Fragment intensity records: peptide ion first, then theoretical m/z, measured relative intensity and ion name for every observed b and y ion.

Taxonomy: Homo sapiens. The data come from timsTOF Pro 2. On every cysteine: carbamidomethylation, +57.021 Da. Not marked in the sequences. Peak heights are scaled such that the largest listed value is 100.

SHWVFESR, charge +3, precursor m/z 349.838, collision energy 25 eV
[
206.092/47 b3^2
262.151/100 y2
391.194/61 y3
393.682/6 b6^2
411.178/21 b3
510.246/20 b4
538.262/45 y4
637.330/54 y5
]

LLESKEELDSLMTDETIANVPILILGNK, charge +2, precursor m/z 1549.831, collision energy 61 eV
[
431.261/92 y4
700.388/57 b6
867.566/43 y8
1057.541/57 b9
1080.678/100 y10
1388.698/88 b12
]

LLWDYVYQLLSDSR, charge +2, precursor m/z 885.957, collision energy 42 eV
[
377.178/75 y3
464.210/41 y4
528.282/70 b4
577.294/39 y5
690.378/31 y6
691.345/57 b5
790.413/24 b6
818.437/65 y7
953.477/100 b7
981.500/54 y8
1080.568/56 y9
1081.535/72 b8
1243.632/59 y10
]

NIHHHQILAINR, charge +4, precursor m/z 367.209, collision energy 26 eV
[
289.162/51 y2
320.159/69 b5^2
365.193/53 b3
384.188/60 b6^2
402.246/100 y3
440.730/61 b7^2
473.283/62 y4
497.272/46 b8^2
502.252/47 b4
586.367/26 y5
639.311/45 b5
767.370/55 b6
880.454/34 b7
964.569/13 y8
]

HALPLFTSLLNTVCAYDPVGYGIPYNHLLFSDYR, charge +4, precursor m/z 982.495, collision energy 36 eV
[
322.187/27 b3
419.240/27 b4
490.782/38 b9^2
532.324/38 b5
547.324/43 b10^2
654.869/100 b12^2
679.393/44 b6
687.310/24 y5
704.403/68 b13^2
712.852/52 y11^2
780.440/38 b7
784.419/89 b14^2
819.937/43 b15^2
867.472/21 b8
879.436/6 y14^2
907.947/43 y15^2
958.982/34 b17^2
980.556/24 b9
1006.007/36 y17^2
1063.521/71 y18^2
1093.641/41 b10
1145.052/64 y19^2
1180.571/40 y20^2
1207.683/33 b11
1260.586/38 y21^2
1300.665/5 b24^2
1310.120/32 y22^2
1360.644/30 y23^2
1407.799/16 b13
1417.666/17 y24^2
]

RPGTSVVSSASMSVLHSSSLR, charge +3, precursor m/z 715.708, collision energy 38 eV
[
343.683/73 y6^2
349.203/60 b7^2
400.225/71 y7^2
449.759/100 y8^2
462.267/48 y4
471.754/99 b10^2
493.275/41 y9^2
499.262/29 b5
549.299/54 y5
558.795/47 y10^2
598.331/59 b6
602.311/87 y11^2
624.306/55 b13^2
673.840/54 b14^2
681.346/43 y13^2
686.358/83 y6
697.399/62 b7
730.382/54 b15^2
784.431/30 b8
798.912/45 b16^2
799.442/76 y7
871.463/38 b9
885.944/44 b18^2
898.510/54 y8
942.500/60 b10
985.543/52 y9
1029.532/36 b11
1203.615/28 y11
1247.605/24 b13
1274.652/29 y12
1346.673/26 b14
1459.757/22 b15
]

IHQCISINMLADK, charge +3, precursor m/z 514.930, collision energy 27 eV
[
251.150/47 b2
262.140/35 y2
333.177/54 y3
346.176/56 y6^2
370.181/58 b6^2
379.209/54 b3
446.234/50 y8^2
446.261/42 y4
483.745/50 b8^2
539.240/95 b4
549.265/54 b9^2
577.301/55 y5
652.324/5 b5
691.344/100 y6
715.350/58 y12^2
739.356/92 b6
804.428/52 y7
852.440/56 b7
891.460/95 y8
966.483/27 b8
1004.544/26 y9
1097.523/30 b9
]

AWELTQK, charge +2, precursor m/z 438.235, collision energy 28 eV
[
258.124/81 b2
376.219/100 y3
387.166/67 b3
489.303/59 y4
618.346/68 y5
804.425/84 y6
]

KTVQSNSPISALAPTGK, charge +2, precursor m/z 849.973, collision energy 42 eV
[
402.235/100 y4
473.272/99 y5
745.384/47 b7
842.437/11 b8
954.562/41 y10
]

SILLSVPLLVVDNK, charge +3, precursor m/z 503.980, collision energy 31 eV
[
314.207/47 b3
376.183/18 y3
427.292/19 b4
449.274/50 y8^2
475.251/22 y4
514.324/18 b5
574.320/28 y5
613.392/13 b6
655.408/23 y12^2
687.404/100 y6
710.445/19 b7
800.488/33 y7
897.540/31 y8
996.609/7 y9
1083.641/10 y10
1249.777/3 b12
]

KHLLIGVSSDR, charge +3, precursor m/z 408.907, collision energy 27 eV
[
377.178/62 y3
379.245/35 b3
464.210/100 y4
492.329/41 b4
563.278/47 y5
620.300/74 y6
662.435/23 b6
733.384/8 y7
]

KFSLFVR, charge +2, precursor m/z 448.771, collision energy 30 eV
[
421.256/25 y3
534.340/14 y4
621.372/13 y5
623.355/11 b5
768.440/100 y6
]

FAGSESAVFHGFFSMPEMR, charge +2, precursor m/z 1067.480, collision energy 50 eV
[
306.159/63 y2
363.166/7 b4
532.255/100 y4
579.241/33 b6
650.278/50 b7
663.295/31 y5
749.346/66 b8
750.327/98 y6
896.415/28 b9
897.396/56 y7
1033.474/31 b10
1044.464/31 y8
1090.495/60 b11
1101.486/92 y9
1237.564/81 b12
1238.545/37 y10
1384.632/34 b13
1385.613/39 y11
1484.681/37 y12
]